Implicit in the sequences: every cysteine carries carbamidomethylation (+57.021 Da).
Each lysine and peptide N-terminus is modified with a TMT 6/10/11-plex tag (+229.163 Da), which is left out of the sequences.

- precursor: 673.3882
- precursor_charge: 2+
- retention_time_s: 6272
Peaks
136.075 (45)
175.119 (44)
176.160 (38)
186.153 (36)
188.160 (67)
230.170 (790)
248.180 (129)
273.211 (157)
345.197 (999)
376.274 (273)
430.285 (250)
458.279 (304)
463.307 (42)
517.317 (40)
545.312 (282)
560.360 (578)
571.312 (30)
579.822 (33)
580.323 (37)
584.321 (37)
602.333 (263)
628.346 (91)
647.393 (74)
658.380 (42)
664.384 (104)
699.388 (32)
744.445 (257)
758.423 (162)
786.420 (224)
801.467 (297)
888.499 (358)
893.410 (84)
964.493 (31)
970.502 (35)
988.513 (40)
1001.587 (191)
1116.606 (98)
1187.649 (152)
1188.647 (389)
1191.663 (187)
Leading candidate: DISGPSPSK
Confidence: firm, 99%
Formula: C53[13C]8H102N12[15N]2O19; Calculated monoisotopic mass: 1344.7655 Da; Share of listed intensity explained: 76%; Backbone bonds with an ion: 8 of 8; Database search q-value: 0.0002; From protein: Methylthioribulose-1-phosphate dehydratase (APIP, Q96GX9)
Assignments: tag ion (230.170), b1 (345.197), y1 (376.274), a2 (430.285), b2 (458.279), y2 (463.307), a3 (517.317), b3 (545.312), y3 (560.360), b4-H2O (584.321), b4 (602.333), y4 (647.393), p-H2O^2 (664.384), b5 (699.388), y5 (744.445), a6 (758.423), b6 (786.420), y6 (801.467), y7 (888.499), b8 (970.502), y8 (1001.587)

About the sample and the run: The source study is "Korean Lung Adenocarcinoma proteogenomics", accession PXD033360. Origin (species): Homo sapiens. Conditions of this sample: material: lung tissue; clinical group: never-smoker lung adenocarcinoma without EGFR or ALK alteration; extract: tryptic peptides, high-pH reversed-phase fraction, global proteome; fraction: 16. The proteins underwent trypsin digestion. Spectra were recorded on Q Exactive using HCD fragmentation.